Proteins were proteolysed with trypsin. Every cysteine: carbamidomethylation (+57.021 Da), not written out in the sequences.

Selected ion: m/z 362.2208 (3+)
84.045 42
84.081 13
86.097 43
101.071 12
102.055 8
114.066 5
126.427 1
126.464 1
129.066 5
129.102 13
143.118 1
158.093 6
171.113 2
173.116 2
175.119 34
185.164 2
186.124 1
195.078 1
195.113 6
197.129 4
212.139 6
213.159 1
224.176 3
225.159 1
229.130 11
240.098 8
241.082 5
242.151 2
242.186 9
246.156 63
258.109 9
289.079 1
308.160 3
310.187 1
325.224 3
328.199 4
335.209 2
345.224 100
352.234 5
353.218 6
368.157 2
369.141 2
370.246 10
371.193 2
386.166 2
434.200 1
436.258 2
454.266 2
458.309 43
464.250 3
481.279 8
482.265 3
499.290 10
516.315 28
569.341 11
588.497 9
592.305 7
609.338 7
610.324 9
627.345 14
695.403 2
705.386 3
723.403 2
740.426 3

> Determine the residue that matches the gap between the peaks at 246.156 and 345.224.
The spacing of 99.068 matches valine (V), whose residue mass is 99.068.

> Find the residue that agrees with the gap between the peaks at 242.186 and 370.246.
A gap of 128.060 fits glutamine (Q), residue mass 128.059.

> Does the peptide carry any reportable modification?
No.

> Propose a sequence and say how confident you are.
KLQEQLVAR (confident, 99%)

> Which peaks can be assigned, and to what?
[(175.119, "y1"), (246.156, "y2"), (345.224, "y3"), (173.116, "y3^2+"), (458.309, "y4"), (242.186, "b2"), (370.246, "b3"), (499.290, "b4"), (627.345, "b5"), (740.426, "b6"), (158.093, "y1-NH3"), (229.130, "y2-NH3"), (328.199, "y3-NH3"), (569.341, "y5-NH3"), (224.176, "b2-H2O"), (225.159, "b2-NH3"), (352.234, "b3-H2O"), (353.218, "b3-NH3"), (481.279, "b4-H2O"), (482.265, "b4-NH3"), (609.338, "b5-H2O"), (610.324, "b5-NH3"), (723.403, "b6-NH3"), (143.118, "int. VA-CO"), (171.113, "int. VA"), (185.164, "int. LV-CO"), (213.159, "int. LV"), (240.098, "int. QE-H2O"), (242.151, "int. LQ"), (258.109, "int. QE"), (368.157, "int. QEQ-H2O"), (371.193, "int. LQE"), (386.166, "int. QEQ"), (84.045, "immonium E-H2O"), (84.081, "immonium K-NH3"), (86.097, "immonium L/I"), (101.071, "immonium Q"), (102.055, "immonium E")]

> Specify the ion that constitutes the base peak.
It is y3 at m/z 345.224: the last 3 residues (VAR), charge 1+.